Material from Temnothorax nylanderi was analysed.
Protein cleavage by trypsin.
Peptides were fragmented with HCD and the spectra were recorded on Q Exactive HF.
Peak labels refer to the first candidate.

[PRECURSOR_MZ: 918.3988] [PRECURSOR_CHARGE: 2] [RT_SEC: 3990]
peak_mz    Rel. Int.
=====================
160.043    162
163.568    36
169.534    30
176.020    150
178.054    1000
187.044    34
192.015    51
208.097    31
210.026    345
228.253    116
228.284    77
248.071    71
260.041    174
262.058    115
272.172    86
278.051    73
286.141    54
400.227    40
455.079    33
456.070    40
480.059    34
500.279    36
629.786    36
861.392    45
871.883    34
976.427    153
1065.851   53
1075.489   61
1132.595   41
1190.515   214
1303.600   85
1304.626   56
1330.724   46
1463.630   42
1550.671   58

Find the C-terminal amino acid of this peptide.
R (arginine).

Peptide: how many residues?
16 residues in total.

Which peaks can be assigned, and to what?
272.17 y2 | 286.14 b3 | 861.39 y7 | 976.43 y8 | 1075.49 y9 | 1190.52 y10 | 1303.60 y11 | 1463.63 y12 | 1550.67 y13

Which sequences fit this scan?
1) DGISC(cam)IDVDEC(cam)ATQPR: very strong